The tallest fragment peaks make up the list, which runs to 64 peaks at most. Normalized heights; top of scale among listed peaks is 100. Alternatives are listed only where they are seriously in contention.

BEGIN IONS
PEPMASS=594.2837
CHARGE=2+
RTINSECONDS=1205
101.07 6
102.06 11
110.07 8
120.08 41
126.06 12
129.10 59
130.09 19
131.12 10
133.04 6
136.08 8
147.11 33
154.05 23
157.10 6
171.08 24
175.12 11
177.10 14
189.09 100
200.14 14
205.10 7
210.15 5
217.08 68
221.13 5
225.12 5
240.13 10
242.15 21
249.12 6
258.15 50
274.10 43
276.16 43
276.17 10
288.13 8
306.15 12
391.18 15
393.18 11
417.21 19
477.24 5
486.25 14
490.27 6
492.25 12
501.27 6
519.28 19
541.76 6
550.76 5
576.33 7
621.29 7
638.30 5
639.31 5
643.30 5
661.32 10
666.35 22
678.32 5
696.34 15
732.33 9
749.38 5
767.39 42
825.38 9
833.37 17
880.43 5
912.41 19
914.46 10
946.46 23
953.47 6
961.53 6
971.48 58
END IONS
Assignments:
147.11 y1 +K
276.16 y2 +E
391.18 y3 +D
519.28 y4 +K
666.35 y5 +F
767.39 y6 +T
914.46 y7 +F
971.48 y8 +G
486.25 y8^2+
550.76 y9^2+ +E
217.08 b2 +SE
274.10 b3 +G
912.41 b8
129.10 y1-18
130.09 y1-17
258.15 y2-18
501.27 y4-18
749.38 y6-18
953.47 y8-18
477.24 y8-18^2+
541.76 y9-18^2+
189.09 a2
177.10 internal GF-28
205.10 internal GF
221.13 internal FT-28
249.12 internal FT
276.17 internal FK
288.13 internal GFT-18
306.15 internal GFT
492.25 internal TFKD
102.06 Imm-E
120.08 Imm-F
Call: SEGFTFKDEK [near certain]
PTMs: none; Calculated mass: 1186.5506 Da; Mass error: +1.9 ppm; Explained intensity: 70%; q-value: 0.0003; From protein: Testin-like (LOC116301241, A0A6P8IHD7); Protein positions: 355-364; Observed mass: 1186.553 Da; Peptide ends: one end was not made by the enzyme; Order taken from the database: none

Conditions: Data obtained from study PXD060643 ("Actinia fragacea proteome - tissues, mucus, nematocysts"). The sample under study is from Actinia fragacea. Proteolysis was carried out with trypsin. Setup: Q Exactive HF, HCD.